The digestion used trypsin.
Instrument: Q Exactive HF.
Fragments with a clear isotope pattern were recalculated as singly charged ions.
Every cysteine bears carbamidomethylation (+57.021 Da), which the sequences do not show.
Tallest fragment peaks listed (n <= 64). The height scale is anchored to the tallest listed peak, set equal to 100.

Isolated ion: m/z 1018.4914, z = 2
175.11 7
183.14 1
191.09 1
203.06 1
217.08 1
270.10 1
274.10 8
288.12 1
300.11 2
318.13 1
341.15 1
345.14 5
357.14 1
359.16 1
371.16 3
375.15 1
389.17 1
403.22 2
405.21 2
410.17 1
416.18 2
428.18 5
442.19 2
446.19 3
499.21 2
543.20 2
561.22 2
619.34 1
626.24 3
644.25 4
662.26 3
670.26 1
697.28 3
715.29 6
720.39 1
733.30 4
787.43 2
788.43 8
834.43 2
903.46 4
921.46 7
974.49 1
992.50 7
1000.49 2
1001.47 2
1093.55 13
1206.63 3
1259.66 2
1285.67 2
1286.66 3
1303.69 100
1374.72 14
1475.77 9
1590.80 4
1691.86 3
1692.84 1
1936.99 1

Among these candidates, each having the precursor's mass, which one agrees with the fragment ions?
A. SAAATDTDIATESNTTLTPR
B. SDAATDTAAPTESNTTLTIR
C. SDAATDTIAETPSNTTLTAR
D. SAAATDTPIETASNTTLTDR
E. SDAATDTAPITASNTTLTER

Option E, SDAATDTAPITASNTTLTER. How many b and y ions match? 2 for A, 11 for B, 9 for C, 0 for D and 19 for E.

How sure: confident
Peaks accounted for: 274.10 -> b3+ | 288.12 -> ATD internal | 318.13 -> TDT internal | 345.14 -> b4+ | 359.16 -> DAAT internal | 389.17 -> ATDT internal | 405.21 -> y3+ | 428.18 -> b5-H2O+ | 446.19 -> b5+ | 543.20 -> b6-H2O+ | 561.22 -> b6+ | 619.34 -> y5+ | 644.25 -> b7-H2O+ | 662.26 -> b7+ | 715.29 -> b8-H2O+ | 720.39 -> y6+ | 733.30 -> b8+ | 834.43 -> y7+ | 903.46 -> y8-H2O+ | 921.46 -> y8+ | 974.49 -> y9-H2O+ | 992.50 -> y9+ | 1093.55 -> y10+ | 1206.63 -> y11+ | 1285.67 -> y12-H2O+ | 1286.66 -> y12-NH3+ | 1303.69 -> y12+ | 1374.72 -> y13+ | 1475.77 -> y14+ | 1590.80 -> y15+ | 1691.86 -> y16+